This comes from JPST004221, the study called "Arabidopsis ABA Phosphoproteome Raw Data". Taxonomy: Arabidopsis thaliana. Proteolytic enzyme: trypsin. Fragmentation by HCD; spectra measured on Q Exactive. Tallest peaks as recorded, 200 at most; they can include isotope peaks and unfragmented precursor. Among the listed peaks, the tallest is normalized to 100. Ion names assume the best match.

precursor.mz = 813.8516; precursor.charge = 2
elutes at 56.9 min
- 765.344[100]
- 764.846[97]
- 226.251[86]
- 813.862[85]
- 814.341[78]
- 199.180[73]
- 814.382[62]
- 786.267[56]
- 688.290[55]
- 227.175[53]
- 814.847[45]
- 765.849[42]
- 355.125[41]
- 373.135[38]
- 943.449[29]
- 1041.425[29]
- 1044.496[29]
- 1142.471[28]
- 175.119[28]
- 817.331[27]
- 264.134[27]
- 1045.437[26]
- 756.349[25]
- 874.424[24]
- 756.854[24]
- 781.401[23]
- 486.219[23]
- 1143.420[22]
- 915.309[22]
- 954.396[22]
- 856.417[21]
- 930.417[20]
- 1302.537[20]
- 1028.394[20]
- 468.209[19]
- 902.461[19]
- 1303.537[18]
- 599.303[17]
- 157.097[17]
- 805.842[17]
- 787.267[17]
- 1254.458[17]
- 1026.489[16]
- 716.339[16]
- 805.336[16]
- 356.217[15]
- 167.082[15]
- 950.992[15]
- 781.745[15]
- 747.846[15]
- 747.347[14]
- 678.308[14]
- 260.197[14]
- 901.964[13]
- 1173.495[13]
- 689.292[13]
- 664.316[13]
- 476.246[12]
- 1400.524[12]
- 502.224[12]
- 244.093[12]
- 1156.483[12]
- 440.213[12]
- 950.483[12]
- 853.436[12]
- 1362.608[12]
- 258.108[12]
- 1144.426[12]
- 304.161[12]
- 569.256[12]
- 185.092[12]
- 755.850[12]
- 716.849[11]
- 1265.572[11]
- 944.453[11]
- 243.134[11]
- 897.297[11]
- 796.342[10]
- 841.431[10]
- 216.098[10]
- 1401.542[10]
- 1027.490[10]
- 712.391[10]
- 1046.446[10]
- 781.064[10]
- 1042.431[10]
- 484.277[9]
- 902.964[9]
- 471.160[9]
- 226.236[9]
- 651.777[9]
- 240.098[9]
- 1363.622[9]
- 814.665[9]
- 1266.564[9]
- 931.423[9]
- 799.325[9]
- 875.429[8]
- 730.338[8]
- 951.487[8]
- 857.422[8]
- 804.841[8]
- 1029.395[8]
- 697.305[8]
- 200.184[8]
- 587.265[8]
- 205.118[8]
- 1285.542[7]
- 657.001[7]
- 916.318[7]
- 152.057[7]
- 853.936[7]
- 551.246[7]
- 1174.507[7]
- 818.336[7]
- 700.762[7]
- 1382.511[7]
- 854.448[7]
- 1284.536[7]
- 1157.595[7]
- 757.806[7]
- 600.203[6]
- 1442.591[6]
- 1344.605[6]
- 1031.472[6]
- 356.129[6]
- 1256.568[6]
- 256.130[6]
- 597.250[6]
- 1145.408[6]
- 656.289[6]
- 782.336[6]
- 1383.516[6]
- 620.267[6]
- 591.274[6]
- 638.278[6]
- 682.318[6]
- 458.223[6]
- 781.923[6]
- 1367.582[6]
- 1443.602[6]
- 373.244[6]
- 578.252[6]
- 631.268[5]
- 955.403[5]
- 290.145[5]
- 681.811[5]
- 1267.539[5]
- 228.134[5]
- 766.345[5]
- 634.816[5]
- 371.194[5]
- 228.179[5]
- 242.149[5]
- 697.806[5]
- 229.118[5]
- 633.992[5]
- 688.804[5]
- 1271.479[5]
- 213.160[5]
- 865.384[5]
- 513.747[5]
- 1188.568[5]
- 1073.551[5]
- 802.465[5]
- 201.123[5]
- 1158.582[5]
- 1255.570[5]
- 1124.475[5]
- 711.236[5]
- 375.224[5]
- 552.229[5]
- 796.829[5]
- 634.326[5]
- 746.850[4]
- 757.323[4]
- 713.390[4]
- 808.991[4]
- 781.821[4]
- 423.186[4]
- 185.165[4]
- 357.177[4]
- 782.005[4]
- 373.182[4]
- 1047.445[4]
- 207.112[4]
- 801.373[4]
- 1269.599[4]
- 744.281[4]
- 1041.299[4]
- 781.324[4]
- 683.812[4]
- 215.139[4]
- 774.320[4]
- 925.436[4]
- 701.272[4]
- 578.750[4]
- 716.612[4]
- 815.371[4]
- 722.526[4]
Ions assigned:
175.119  y1
304.161  y2
471.160  y3
600.203  y4
786.267  y6
915.309  y7
1028.394  y8
1143.420  y9
1271.479  y10
1400.524  y11
700.762  y11^2
227.175  b2
356.217  b3
484.277  b4
599.303  b5
712.391  b6
841.431  b7
373.182  y3-98
502.224  y4-98
631.268  y5-98
711.236  y5-18
688.290  y6-98
817.331  y7-98
897.297  y7-18
930.417  y8-98
1045.437  y9-98
1173.495  y10-98
1254.458  y10-17
1302.537  y11-98
1382.511  y11-18
651.777  y11-98^2
199.180  a2
804.841  p-18^2
805.336  p-17^2
201.123  int(DL-28)
215.139  int(LE-28)
216.098  int(QD-28)
229.118  int(DL)
240.098  int(EQ-18)
243.134  int(LE)
244.093  int(QD)
258.108  int(EQ)
355.125  int(EQD-18)
357.177  int(QDL)
371.194  int(LEQ)
373.135  int(EQD)
486.219  int(LEQD)
200.184  a2 iso1
228.179  b2 iso1
356.129  int(EQD-18) iso1
689.292  y6-98 iso1
713.390  b6 iso1
787.267  y6 iso1
805.842  p-17^2 iso1
818.336  y7-98 iso1
916.318  y7 iso1
931.423  y8-98 iso1
1029.395  y8 iso1
1046.446  y9-98 iso1
1047.445  y9-98 iso2
1144.426  y9 iso1
1174.507  y10-98 iso1
1303.537  y11-98 iso1
1383.516  y11-18 iso1
Ranked matches: {"LLEQDLEGEES[+79.9663]ER": "99%"}
Modifications: phosphorylation on S11; Theoretical neutral mass: 1625.6822 Da; Backbone bonds with an ion: 10 of 12; Termini: one end was not made by the enzyme